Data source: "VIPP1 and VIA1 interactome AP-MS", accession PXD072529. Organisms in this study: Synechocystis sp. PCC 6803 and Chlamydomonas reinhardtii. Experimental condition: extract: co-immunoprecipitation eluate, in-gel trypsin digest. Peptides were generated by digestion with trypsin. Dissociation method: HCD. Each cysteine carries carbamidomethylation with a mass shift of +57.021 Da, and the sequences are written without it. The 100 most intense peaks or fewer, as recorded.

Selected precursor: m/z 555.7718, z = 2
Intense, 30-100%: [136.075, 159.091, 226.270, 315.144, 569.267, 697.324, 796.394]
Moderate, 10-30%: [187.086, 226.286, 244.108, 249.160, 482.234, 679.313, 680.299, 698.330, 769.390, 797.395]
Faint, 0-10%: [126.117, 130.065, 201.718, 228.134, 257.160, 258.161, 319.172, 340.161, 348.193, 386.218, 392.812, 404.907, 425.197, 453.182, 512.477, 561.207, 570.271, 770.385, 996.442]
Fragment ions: 319.172 -> y3 +GSR | 482.234 -> y4 +Y | 569.267 -> y5 +S | 697.324 -> y6 +Q | 796.394 -> y7 +V | 315.144 -> b3 +AGW | 679.313 -> y6-H2O | 680.299 -> y6-NH3 | 340.161 -> y6-H2O²⁺ | 228.134 -> VQ internal | 244.108 -> GW internal | 136.075 -> Y immonium | 159.091 -> W immonium | 570.271 -> y5 isotope | 698.330 -> y6 isotope | 797.395 -> y7 isotope
Likeliest peptide: AGWVQSYGSR (confidence 99%)
Calculated mass: 1109.5254 Da
Precursor error: +3.3 ppm
Matched intensity: 69%
Cleavages seen: 5 of 9
Order not shown by the fragments: A1-W3, G8-R10